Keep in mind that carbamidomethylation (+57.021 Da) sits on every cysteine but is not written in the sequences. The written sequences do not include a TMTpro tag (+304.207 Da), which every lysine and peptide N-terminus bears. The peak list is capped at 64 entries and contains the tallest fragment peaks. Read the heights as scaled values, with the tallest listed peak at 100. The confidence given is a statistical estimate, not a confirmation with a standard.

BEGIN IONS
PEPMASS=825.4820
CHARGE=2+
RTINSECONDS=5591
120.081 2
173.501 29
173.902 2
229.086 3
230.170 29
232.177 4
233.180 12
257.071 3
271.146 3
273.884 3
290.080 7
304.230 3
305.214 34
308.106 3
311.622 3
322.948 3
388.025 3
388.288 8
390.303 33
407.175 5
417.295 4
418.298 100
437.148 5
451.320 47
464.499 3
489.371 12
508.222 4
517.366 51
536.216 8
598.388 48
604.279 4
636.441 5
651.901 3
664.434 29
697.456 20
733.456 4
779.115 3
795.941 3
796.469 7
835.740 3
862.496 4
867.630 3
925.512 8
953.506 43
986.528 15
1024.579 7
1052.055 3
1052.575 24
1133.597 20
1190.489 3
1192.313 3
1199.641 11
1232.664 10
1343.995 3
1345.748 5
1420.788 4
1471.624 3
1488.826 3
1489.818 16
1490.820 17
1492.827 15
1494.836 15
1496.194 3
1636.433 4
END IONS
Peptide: LVFCEVFK
ID confidence: 0.99
Modifications: only the fixed ones | Elemental formula: C66[13C]14H126N12[15N]4O18S | Calculated monoisotopic mass: 1648.9508 Da | Precursor error: -0.8 ppm | Explained intensity: 69% | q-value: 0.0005 | Neutral mass: 1648.949 Da
Marked peaks: {"b1": 418.298, "b2": 517.366, "y2": 598.388, "y1": 451.320, "b5": 953.506, "tag ion": 305.214, "a1": 390.303, "b3": 664.434, "b6": 1052.575, "y6": 1133.597, "y3": 697.456, "y5": 986.528, "a2": 489.371, "b7": 1199.641, "y7": 1232.664, "int. VFCE": 536.216, "a5": 925.512, "int. CE": 290.080, "a6": 1024.579, "int. FCE": 437.148, "a3": 636.441, "int. VFC": 407.175, "int. FC": 308.106, "Imm-F": 120.081}

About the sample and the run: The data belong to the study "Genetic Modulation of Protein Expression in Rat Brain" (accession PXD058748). The sample material stems from Rattus norvegicus. Recorded for this sample: material: whole brain. The digest was prepared with trypsin. The fragmentation method was HCD, and the measurements were made on Orbitrap Fusion.